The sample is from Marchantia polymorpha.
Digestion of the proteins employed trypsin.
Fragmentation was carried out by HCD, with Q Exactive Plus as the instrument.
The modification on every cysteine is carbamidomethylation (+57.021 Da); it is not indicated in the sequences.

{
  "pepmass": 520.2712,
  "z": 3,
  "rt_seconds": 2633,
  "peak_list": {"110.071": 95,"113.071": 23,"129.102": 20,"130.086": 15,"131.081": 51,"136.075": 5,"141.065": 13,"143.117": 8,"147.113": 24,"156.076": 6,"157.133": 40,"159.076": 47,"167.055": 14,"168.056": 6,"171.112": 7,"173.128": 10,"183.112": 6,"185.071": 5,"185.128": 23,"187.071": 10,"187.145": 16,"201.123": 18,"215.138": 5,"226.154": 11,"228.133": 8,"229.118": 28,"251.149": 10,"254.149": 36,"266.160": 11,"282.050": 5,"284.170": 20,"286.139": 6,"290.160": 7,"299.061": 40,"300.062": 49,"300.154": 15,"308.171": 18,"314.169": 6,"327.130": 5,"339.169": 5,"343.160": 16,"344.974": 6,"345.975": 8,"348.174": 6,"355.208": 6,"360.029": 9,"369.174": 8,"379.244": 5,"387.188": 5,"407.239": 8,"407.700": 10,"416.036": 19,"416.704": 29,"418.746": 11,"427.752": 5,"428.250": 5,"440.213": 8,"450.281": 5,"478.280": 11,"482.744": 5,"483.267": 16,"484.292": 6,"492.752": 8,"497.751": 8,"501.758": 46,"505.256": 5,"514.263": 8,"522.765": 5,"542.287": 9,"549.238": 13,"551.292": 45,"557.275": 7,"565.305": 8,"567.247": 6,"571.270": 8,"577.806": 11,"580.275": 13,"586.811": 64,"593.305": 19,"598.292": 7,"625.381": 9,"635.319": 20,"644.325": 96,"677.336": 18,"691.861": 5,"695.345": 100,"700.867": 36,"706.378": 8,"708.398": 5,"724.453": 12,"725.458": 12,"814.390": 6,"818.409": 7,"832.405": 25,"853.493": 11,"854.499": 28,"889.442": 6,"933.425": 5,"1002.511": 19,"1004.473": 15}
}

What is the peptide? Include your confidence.
GTLDAVGLHPDGAAHK
ID confidence: high, 99%

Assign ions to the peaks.
110.071 H immonium; 129.102 y1-H2O+; 130.086 y1-NH3+; 131.081 a2+; 141.065 b2-H2O+; 143.117 internal-AV-CO; 147.113 y1+; 159.076 b2+; 171.112 internal-AV; 187.071 internal-DA; 187.145 internal-TL-CO; 201.123 internal-LD-CO; 215.138 internal-TL; 228.133 internal-AVG; 229.118 internal-LD; 251.149 internal-LH; 254.149 b3-H2O+; 266.160 y2-H2O+; 284.170 y2+; 286.139 internal-DAV; 300.154 internal-LDA; 308.171 internal-GLH; 339.169 y7-H2O++; 343.160 internal-DAVG; 348.174 y7++; 355.208 y3+; 369.174 b4-H2O+; 387.188 b4+; 407.239 internal-VGLH; 407.700 y8-H2O++; 416.704 y8++; 440.213 b5-H2O+; 483.267 y5+; 492.752 y10-H2O++; 501.758 y10++; 514.263 parent-H2O+++; 542.287 y11-H2O++; 549.238 internal-PDGAAH; 551.292 y11++; 577.806 y12-H2O++; 586.811 y12++; 598.292 y6+; 635.319 y13-H2O++; 644.325 y13++; 677.336 y7-H2O+; 691.861 y14-H2O++; 695.345 y7+; 700.867 y14++; 814.390 y8-H2O+; 832.405 y8+; 1002.511 y10+

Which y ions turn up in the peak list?
y1, y2, y3, y5, y6, y7, y8, y10, y11, y12, y13 and y14.